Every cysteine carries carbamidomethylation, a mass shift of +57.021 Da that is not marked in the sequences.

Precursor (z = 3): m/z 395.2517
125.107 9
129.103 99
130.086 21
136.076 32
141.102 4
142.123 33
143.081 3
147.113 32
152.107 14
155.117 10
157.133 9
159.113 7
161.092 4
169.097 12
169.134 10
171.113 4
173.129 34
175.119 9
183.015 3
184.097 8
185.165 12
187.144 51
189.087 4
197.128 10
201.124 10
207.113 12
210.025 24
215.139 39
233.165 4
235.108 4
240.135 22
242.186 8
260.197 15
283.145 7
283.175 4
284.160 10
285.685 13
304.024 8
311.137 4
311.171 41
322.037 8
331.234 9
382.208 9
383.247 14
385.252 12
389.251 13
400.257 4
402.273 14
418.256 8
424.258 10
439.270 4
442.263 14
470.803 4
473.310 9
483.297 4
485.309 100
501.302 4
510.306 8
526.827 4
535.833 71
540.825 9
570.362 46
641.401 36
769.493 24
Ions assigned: 147.113 (y1 +K); 260.197 (y2 +I); 331.234 (y3 +A); 402.273 (y4 +A); 473.310 (y5 +A); 570.362 (y6 +P); 285.685 (y6^2); 641.401 (y7 +A); 769.493 (y8 +K); 385.252 (y8^2); 485.309 (y10^2 +SI); 535.833 (y11^2 +T); 215.139 (b2 +LT); 129.103 (y1-H2O); 130.086 (y1-NH3); 242.186 (y2-H2O); 526.827 (y11-H2O^2); 197.128 (b2-H2O); 284.160 (b3-H2O); 418.256 (b9-H2O^2); 187.144 (a2); 389.251 (prec-H2O^3); 141.102 (internal AP-CO); 143.081 (internal AA); 161.092 (internal TS-CO); 169.097 (internal AP); 173.129 (internal SI-CO); 189.087 (internal TS); 201.124 (internal SI); 240.135 (internal APA); 311.171 (internal APAA); 400.257 (internal SIKA); 424.258 (internal PAAAI)
Leading candidate: LTSIKAPAAAIK (99%)
Elemental formula: C54H98N14O15
Error: -0.3 ppm
Explained intensity: 72%
Bond coverage: 10 of 11
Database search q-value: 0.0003
From protein: Large ribosomal subunit protein uL23 (rpl23a, Q54BQ3)
Position in protein: 22-33
Species: Dictyostelium discoideum

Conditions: The analysed material came from Dictyostelium discoideum. Anti-FOS antibody bead immunoprecipitation from CHAPS lysate, elution with methylfucoside in urea, reduction, alkylation, LysC/trypsin digestion, C18 cleanup; nanoLC 75 min gradient, Q Exactive Plus, stepped HCD, top 20. Conditions of this sample: strain: AX3; genotype: wild type; treatment: immunoprecipitation with anti-O-Ser-fucose antibody; extract: anti-FOS immunoprecipitate. Digest: trypsin. Fragmentation: HCD; instrument: Q Exactive Plus.